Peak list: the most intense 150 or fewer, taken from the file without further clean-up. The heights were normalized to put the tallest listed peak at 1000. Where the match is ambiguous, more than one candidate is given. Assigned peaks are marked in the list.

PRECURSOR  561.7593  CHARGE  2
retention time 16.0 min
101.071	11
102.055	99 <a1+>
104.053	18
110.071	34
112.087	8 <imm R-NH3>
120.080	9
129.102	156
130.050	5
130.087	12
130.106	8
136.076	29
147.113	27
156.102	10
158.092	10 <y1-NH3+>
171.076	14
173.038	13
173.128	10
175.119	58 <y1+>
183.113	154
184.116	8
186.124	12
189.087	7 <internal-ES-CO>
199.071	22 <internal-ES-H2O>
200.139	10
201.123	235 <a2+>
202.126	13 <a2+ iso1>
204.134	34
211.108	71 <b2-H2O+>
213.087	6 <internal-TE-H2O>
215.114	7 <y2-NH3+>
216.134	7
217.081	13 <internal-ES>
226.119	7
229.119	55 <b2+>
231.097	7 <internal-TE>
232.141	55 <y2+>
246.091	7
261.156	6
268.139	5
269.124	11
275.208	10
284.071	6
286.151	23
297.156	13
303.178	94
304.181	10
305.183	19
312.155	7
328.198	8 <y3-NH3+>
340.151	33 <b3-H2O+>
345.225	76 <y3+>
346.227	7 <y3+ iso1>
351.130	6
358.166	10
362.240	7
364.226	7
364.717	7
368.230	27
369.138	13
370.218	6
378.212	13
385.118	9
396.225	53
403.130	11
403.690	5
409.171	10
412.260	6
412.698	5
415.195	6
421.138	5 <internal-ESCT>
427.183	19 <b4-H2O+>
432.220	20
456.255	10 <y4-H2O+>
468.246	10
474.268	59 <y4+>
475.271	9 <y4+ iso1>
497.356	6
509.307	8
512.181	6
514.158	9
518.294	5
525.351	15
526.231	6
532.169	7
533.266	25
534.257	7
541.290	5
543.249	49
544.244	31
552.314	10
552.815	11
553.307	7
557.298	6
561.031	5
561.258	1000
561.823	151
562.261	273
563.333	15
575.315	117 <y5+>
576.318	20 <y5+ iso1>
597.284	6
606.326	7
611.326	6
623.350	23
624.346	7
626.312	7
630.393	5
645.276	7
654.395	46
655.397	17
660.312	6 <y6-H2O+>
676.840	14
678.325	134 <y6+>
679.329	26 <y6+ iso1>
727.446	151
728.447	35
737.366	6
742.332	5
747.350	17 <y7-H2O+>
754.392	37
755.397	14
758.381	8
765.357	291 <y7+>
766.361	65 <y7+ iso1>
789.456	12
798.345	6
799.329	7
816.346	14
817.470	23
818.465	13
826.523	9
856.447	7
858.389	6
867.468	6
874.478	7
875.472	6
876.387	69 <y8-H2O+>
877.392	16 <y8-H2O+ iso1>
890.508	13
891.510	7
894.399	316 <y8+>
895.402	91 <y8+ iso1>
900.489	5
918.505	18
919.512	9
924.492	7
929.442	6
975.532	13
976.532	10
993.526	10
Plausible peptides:
* EVESCTELGR (0.99)
Intensity explained: 38%
Cleavages seen: 8 of 9
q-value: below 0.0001
Organism: Akkermansia muciniphila
Precursor neutral mass: 1121.504 Da
Residues whose order the peaks leave open: E1-V2
Another precursor seems to contribute: AKTNDDNGLMNFSKK/3 at m/z 561.61, with y1+ 147.113, b2+ 200.139, y2+ 275.208, y3+ 362.240, y4+ 509.307, y5+ 623.350, y6+ 754.392, b8+ 816.346, y8+ 924.492

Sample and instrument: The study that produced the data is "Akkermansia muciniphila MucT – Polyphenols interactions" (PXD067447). Sample: Akkermansia muciniphila ATCC BAA-835. Sample conditions: strain: MucT (ATCC BAA-835); material: cells; medium: basal medium; treatment: vehicle control; time: 21 h. The protease here was trypsin. Fragmentation was carried out by HCD, with Orbitrap Exploris 480 as the instrument.